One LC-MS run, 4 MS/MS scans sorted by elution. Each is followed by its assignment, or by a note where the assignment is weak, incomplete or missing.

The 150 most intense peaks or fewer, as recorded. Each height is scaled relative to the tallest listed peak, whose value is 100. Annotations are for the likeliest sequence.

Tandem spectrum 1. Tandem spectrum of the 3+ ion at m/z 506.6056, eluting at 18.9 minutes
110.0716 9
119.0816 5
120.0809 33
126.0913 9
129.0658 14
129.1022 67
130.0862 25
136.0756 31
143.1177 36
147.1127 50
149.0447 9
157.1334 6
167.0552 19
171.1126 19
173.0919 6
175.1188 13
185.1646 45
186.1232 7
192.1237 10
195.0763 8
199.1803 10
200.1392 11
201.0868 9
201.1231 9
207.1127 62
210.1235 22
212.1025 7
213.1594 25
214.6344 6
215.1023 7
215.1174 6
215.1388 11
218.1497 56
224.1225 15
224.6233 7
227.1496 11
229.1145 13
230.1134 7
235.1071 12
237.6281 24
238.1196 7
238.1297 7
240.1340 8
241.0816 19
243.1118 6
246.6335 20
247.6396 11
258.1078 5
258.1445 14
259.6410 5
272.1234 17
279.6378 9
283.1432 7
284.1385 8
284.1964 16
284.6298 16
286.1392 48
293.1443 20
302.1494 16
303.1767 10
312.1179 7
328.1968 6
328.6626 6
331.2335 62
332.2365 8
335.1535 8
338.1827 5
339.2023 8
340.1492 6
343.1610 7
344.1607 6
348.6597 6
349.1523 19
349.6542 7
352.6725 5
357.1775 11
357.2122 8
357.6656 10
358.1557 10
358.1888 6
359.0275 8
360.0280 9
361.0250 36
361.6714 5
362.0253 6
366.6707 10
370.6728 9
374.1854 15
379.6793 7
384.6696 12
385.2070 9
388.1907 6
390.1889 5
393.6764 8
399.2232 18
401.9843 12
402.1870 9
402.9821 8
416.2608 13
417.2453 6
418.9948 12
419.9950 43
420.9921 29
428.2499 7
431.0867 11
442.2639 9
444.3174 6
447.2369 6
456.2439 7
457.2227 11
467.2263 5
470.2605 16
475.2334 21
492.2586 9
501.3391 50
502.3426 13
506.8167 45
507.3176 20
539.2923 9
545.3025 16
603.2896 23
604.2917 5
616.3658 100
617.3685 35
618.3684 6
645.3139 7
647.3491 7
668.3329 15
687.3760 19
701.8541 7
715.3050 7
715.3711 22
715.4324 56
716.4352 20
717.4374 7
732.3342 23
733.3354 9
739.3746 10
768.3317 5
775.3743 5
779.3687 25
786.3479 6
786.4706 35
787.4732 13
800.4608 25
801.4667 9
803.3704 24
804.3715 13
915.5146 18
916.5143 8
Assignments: y1 +K (147.1127) | y2 +A (218.1497) | y3 +L (331.2335) | y4 +I (444.3174) | y5 +G (501.3391) | y6 +D (616.3658) | y7 +V (715.4324) | y8 +A (786.4706) | y9 +E (915.5146) | b3 +(cam)-GKM (374.1854) | b4 +T (475.2334) | b4++ (238.1196) | b5 +Q (603.2896) | b5++ (302.1494) | b6 +E (732.3342) | b6++ (366.6707) | b7 +A (803.3704) | b7++ (402.1870) | y1-H2O (129.1022) | y1-NH3 (130.0862) | y2-H2O (200.1392) | y2-NH3 (201.1231) | b4-H2O (457.2227) | b4-H2O++ (229.1145) | b5-H2O++ (293.1443) | b6-NH3 (715.3050) | b6-H2O++ (357.6656) | b6-NH3++ (358.1557) | b7-NH3 (786.3479) | b7-NH3++ (393.6764) | a4 (447.2369) | a7 (775.3743) | int(VDG) (272.1234) | int(GIL) (284.1964) | int(AVD) (286.1392) | int(AVDG) (343.1610) | int(VDGI) (385.2070) | int(DGIL) (399.2232) | y3 M+1 (332.2365) | y5 M+1 (502.3426) | b5 M+1 (604.2917) | y6 M+1 (617.3685) | y6 M+2 (618.3684) | y7 M+1 (716.4352) | y7 M+2 (717.4374) | b6 M+1 (733.3354) | y8 M+1 (787.4732) | b7 M+1 (804.3715) | y9 M+1 (916.5143)
Candidate: (cam)-GKMTQEAVDGILAK
Reliability: long shot
Runners-up: GKM(cam)TQEAVDGILAK, long shot; GK(cam)MTQEAVDGILAK, long shot
Localization is not certain.
Observed mass: 1516.795 Da

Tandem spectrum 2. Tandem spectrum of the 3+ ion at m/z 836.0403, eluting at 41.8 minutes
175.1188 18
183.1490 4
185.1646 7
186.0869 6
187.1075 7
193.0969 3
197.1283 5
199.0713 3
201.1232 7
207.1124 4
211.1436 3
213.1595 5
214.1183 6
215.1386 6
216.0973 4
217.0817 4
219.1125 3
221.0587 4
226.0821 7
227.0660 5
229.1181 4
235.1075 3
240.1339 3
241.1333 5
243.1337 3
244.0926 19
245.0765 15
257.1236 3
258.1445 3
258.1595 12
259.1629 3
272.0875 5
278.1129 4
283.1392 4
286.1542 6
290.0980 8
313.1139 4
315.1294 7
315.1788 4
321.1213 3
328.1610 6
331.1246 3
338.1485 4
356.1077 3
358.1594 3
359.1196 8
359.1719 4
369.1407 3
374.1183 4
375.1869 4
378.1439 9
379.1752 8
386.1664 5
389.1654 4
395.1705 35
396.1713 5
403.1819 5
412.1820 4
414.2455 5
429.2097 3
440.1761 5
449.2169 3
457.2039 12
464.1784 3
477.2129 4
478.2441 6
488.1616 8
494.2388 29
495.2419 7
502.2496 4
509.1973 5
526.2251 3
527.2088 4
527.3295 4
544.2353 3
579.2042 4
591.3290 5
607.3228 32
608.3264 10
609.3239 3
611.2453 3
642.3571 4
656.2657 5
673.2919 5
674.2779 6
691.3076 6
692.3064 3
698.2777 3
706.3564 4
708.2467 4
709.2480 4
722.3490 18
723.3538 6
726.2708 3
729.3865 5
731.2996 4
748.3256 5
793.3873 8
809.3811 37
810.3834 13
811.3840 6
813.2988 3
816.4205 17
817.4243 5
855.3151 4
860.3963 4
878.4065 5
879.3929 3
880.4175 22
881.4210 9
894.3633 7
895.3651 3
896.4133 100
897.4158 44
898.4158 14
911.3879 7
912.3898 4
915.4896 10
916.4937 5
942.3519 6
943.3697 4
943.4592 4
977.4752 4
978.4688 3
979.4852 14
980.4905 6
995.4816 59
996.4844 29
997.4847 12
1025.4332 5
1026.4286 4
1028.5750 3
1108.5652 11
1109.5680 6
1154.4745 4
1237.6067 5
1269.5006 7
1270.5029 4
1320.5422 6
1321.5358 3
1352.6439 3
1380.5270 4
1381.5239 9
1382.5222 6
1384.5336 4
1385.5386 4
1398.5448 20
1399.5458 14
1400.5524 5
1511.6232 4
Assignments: y1 +R (175.1188) | y2 +M(diox) (338.1485) | y3 +G (395.1705) | y4 +V (494.2388) | y5 +I (607.3228) | y6 +D (722.3490) | y7 +S (809.3811) | y8 +S (896.4133) | y9 +V (995.4816) | y10 +I (1108.5652) | y11 +E (1237.6067) | y12 +D (1352.6439) | b3 +AAA (214.1183) | b4 +N (328.1610) | b5 +E (457.2039) | b6 +S (544.2353) | b7 +F (691.3076) | b8 +G (748.3256) | b9 +Y (911.3879) | b10 +N (1025.4332) | b11 +E (1154.4745) | b12 +D (1269.5006) | b13 +E (1398.5448) | b14 +I (1511.6232) | y2-NH3 (321.1213) | y3-NH3 (378.1439) | y4-NH3 (477.2129) | y8-H2O (878.4065) | y8-NH3 (879.3929) | y9-H2O (977.4752) | b5-NH3 (440.1761) | b6-H2O (526.2251) | b6-NH3 (527.2088) | b7-H2O (673.2919) | b7-NH3 (674.2779) | b8-NH3 (731.2996) | b9-NH3 (894.3633) | b13-H2O (1380.5270) | b13-NH3 (1381.5239) | a5 (429.2097) | int(IV-CO) (185.1646) | int(AN) (186.0869) | int(VS) (187.1075) | int(ES-H2O) (199.0713) | int(DI-CO) (201.1232) | int(SF-CO) (207.1124) | int(IV) (213.1595) | int(EI-CO) (215.1386) | int(NE-CO) (216.0973) | int(ES) (217.0817) | int(GM(diox)) (221.0587) | int(NE-H2O) (226.0821) | int(ED-H2O) (227.0660) | int(DI) (229.1181) | int(SF) (235.1075) | int(EI) (243.1337) | int(NE) (244.0926) | int(ED) (245.0765) | int(AAN) (257.1236) | int(SSD-H2O) (272.0875) | int(YN) (278.1129) | int(SSD) (290.0980) | int(NES-H2O) (313.1139) | int(ANE) (315.1294) | int(NES) (331.1246) | int(EDE-H2O) (356.1077) | int(DEI) (358.1594) | int(NED) (359.1196) | int(EDE) (374.1183) | int(AANE) (386.1664) | int(VSSD) (389.1654) | int(SSDI) (403.1819) | int(GYNE) (464.1784) | int(NEDE) (488.1616) | y3 M+1 (396.1713) | y4 M+1 (495.2419) | y5 M+1 (608.3264) | y5 M+2 (609.3239) | b7 M+1 (692.3064) | y6 M+1 (723.3538) | y7 M+1 (810.3834) | y7 M+2 (811.3840) | b9-NH3 M+1 (895.3651) | y8 M+1 (897.4158) | y8 M+2 (898.4158) | b9 M+1 (912.3898) | y9 M+1 (996.4844) | y9 M+2 (997.4847) | b10 M+1 (1026.4286) | y10 M+1 (1109.5680) | b12 M+1 (1270.5029) | b13-NH3 M+1 (1382.5222) | b13 M+1 (1399.5458) | b13 M+2 (1400.5524)
Candidate: AAANESFGYNEDEIVSSDIVGM(diox)R
Reliability: very likely
PTMs: dioxidation on M22; Monoisotopic mass: 2505.0966 Da; Precursor mass error: +1.0 ppm; Share of listed intensity explained: 75%; Bonds covered: 20 of 22; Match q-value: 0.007; Observed mass: 2505.099 Da

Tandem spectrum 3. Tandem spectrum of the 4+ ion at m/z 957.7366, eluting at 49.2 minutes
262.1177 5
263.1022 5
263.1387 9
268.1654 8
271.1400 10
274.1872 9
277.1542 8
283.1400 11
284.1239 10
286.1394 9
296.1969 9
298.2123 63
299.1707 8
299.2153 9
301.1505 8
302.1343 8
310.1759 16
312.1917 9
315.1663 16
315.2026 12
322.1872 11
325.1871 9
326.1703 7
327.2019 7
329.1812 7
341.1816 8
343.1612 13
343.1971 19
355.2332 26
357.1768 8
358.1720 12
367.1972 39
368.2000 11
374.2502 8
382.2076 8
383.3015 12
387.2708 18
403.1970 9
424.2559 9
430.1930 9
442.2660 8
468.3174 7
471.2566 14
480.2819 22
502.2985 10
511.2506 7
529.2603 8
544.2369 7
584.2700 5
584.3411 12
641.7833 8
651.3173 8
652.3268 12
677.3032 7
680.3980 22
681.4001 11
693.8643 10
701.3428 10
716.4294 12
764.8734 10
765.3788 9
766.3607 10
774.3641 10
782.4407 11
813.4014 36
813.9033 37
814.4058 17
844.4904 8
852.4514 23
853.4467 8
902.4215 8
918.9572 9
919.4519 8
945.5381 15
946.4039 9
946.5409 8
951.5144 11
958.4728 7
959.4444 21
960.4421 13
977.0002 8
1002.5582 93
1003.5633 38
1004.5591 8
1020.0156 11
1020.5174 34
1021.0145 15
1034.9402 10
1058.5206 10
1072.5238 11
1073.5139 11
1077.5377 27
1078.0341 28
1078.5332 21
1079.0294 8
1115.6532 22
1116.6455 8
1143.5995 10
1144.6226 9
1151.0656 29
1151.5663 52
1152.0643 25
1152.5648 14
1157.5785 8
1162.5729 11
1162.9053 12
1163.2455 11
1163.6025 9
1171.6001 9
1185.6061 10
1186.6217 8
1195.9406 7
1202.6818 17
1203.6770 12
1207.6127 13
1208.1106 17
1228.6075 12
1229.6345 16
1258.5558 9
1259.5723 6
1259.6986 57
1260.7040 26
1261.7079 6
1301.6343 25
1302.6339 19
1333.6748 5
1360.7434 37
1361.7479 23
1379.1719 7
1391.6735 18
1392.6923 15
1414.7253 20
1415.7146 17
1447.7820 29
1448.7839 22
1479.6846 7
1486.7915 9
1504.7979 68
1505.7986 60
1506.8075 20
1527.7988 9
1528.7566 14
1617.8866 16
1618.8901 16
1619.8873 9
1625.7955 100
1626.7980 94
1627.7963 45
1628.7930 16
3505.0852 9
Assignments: y2 +YK (310.1759) | y3 +G (367.1972) | y4 +L (480.2819) | y6 +SI (680.3980) | y8 +GD (852.4514) | y9 +V (951.5144) | y11 +NY (1228.6075) | y12 +Y (1391.6735) | y13 +H (1528.7566) | y13++ (764.8734) | y14 +P (1625.7955) | y14++ (813.4014) | y18++ (1020.0156) | y19++ +N(deam) (1077.5377) | y20++ +F (1151.0656) | y21++ +I (1207.6127) | y31+++ (1162.5729) | b4 (343.1971) | b13 (1301.6343) | b13++ (651.3173) | b14 +I (1414.7253) | b15 +I (1527.7988) | b4-H2O (325.1871) | b5-H2O (382.2076) | b7-NH3 (584.2700) | a4 (315.2026) | int(VGN) (271.1400) | int(N(deam)SV-H2O) (284.1239) | int(N(deam)SV) (302.1343) | int(SVQ) (315.1663) | int(VQV) (327.2019) | int(NDI) (343.1612) | int(KND) (358.1720) | int(VQVP) (424.2559) | int(N(deam)SVQ) (430.1930) | int(LKND) (471.2566) | y3 M+1 (368.2000) | y6 M+1 (681.4001) | y13++ M+1 (765.3788) | y14++ M+1 (813.9033) | y14++ M+2 (814.4058) | y19++ M+1 (1078.0341) | y19++ M+2 (1078.5332) | y19++ M+3 (1079.0294) | y20++ M+1 (1151.5663) | y20++ M+2 (1152.0643) | y20++ M+3 (1152.5648) | y31+++ M+1 (1162.9053) | y31+++ M+2 (1163.2455) | y21++ M+1 (1208.1106) | b13 M+1 (1302.6339) | y14 M+1 (1626.7980) | y14 M+2 (1627.7963) | y14 M+3 (1628.7930)
Candidate: GSVVGNSTELKNDIIFN(deam)SVQVPHYNYVGDSILGYK
Reliability: toss-up
Runners-up: GSVVGNSTELKNDIIFNSVQ(deam)VPHYNYVGDSILGYK, long shot
Localization is not certain.
Observed mass: 3826.917 Da

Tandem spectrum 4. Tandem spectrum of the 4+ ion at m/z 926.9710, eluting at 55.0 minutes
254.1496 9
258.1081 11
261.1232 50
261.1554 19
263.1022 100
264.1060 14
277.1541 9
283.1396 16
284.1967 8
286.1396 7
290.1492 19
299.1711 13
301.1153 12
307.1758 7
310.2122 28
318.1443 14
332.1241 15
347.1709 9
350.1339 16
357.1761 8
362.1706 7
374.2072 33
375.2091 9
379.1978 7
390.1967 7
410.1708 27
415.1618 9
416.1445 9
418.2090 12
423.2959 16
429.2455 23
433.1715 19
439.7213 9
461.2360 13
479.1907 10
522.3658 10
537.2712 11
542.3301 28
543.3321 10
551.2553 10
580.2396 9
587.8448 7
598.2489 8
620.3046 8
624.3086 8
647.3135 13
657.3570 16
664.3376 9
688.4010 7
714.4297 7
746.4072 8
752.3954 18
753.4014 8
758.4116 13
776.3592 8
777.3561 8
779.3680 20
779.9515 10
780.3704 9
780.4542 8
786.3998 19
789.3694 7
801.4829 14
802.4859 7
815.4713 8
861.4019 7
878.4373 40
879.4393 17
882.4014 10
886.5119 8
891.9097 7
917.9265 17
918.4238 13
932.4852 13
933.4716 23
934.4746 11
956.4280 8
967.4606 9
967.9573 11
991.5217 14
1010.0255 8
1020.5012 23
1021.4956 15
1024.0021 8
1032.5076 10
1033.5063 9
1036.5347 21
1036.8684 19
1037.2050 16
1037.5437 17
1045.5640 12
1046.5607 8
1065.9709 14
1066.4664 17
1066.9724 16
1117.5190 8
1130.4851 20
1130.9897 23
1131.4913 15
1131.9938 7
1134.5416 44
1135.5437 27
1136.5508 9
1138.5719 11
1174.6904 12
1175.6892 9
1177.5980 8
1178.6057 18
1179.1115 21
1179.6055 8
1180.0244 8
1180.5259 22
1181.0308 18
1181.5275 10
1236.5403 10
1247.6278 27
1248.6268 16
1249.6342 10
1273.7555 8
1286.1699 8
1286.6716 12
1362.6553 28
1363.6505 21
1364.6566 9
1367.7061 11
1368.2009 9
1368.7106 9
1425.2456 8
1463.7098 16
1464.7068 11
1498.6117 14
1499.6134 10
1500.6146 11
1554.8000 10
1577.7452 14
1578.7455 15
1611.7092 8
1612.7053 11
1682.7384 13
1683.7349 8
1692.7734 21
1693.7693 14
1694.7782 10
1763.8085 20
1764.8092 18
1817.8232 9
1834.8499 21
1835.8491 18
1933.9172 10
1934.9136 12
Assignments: none made
Candidate: unidentified
Observed mass: 3703.855 Da

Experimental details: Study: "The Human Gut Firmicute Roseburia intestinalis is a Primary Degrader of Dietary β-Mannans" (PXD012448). The sample derives from Roseburia intestinalis L1-82. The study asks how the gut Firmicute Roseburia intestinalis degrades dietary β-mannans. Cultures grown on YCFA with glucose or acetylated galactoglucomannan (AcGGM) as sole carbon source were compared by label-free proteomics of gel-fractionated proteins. Experimental condition: strain: L1-82; genome: PRJNA30005; medium: YCFA with 0.5% glucose; time: mid-exponential phase. The enzyme used for digestion was trypsin. Instrument = Q Exactive; fragmentation = HCD.